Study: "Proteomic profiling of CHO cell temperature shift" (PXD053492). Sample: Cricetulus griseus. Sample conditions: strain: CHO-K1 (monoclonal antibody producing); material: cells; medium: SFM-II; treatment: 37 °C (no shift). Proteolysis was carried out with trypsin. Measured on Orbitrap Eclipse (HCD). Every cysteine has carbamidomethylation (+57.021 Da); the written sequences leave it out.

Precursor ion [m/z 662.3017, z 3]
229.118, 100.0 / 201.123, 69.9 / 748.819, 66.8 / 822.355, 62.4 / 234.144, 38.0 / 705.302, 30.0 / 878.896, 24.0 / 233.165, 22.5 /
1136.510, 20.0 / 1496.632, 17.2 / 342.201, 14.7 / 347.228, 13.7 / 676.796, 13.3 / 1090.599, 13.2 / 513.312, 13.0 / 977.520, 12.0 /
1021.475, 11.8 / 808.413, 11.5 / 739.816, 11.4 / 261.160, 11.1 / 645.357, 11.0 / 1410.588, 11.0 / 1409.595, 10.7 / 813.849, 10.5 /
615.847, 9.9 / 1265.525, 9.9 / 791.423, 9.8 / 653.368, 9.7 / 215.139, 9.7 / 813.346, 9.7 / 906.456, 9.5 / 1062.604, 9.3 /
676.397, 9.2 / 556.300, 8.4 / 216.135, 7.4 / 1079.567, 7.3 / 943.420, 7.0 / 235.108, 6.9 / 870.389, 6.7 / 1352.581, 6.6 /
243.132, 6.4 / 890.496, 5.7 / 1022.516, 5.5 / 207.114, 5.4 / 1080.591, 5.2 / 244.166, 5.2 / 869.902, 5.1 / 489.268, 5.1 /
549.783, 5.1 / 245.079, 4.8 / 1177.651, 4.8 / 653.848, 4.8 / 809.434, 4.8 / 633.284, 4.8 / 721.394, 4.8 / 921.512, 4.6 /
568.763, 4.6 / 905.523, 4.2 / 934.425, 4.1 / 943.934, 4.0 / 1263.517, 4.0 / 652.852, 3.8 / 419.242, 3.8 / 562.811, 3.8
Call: VEIFSGSEDDDDSNKLSK
ID confidence: firm
PTMs: none
Molecular formula: C82H129N21O36
Monoisotopic mass: 1983.8909 Da
Error: -3.8 ppm
Intensity explained: 78%
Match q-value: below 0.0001
Protein: Eukaryotic translation initiation factor 5B (Eif5b, A0A8C2LV21)
Protein positions: 132-149
Fragment assignments: a2 = 201.123; int. FS-CO = 207.114; int. EI-CO = 215.139; y2-H2O = 216.135; b2 = 229.118; int. IF-CO = 233.165; y2 = 234.144; int. FS = 235.108; int. EI = 243.132; int. ED = 245.079; int. IF = 261.160; b3 = 342.201; y3 = 347.228; b4 = 489.268; y10++ = 568.763; y11++ = 633.284; y6 = 676.397; y12++ = 676.796; y13++ = 705.302; y14-H2O++ = 739.816; y14++ = 748.819; y7 = 791.423; y15-H2O++ = 813.346; y15-NH3++ = 813.849; y15++ = 822.355; y16-H2O++ = 869.902; y16-NH3++ = 870.389; y16++ = 878.896; y8 = 906.456; y17-H2O++ = 934.425; y17++ = 943.420; y9 = 1021.475; y10 = 1136.510; y12 = 1352.581; y13 = 1409.595; y13 isotope = 1410.588; y14 = 1496.632